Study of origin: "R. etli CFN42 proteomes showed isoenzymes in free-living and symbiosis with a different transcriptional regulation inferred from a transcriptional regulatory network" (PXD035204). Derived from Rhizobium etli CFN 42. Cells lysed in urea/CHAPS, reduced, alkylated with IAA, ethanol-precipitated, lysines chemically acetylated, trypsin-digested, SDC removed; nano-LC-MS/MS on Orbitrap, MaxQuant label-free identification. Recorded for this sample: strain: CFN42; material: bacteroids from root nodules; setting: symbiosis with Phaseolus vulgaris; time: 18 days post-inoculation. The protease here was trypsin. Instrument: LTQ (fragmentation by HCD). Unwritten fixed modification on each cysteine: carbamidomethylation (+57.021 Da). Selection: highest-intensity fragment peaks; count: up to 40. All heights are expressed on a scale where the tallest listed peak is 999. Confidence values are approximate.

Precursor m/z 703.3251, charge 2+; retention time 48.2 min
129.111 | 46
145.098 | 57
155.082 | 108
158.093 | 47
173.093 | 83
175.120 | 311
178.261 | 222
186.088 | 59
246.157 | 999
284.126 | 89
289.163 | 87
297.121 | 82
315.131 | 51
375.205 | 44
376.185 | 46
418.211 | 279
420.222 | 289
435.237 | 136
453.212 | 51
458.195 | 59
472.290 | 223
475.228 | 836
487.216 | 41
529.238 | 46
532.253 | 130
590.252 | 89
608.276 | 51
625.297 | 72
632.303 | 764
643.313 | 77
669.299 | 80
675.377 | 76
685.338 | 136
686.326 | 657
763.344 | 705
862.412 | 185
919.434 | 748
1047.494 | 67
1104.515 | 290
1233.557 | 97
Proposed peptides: {"ATQ(+0.98)GQGVMPDGTSR": 0.99}
Modified residues: deamidation on Q3; Formula: C55H92N18O23S; Precursor mass error: +3.8 ppm; Explained intensity: 49%; Backbone bonds with an ion: 9 of 13; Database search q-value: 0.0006; Measured neutral mass: 1404.636 Da; Order taken from the database: A1-T2, P9-D10, G11-S13
Fragment annotation: 145.098 a2, 155.082 b2-H2O, 158.093 y1-NH3, 173.093 b2, 175.120 y1, 186.088 int GQ, 284.126 b3-H2O, 315.131 int Q(+0.98)GQ, 420.222 y4, 487.216 b5, 608.276 y12-H2O^2, 625.297 b7-H2O, 632.303 y6, 643.313 b7, 763.344 y7, 862.412 y8, 919.434 y9, 1047.494 y10, 1104.515 y11, 1233.557 y12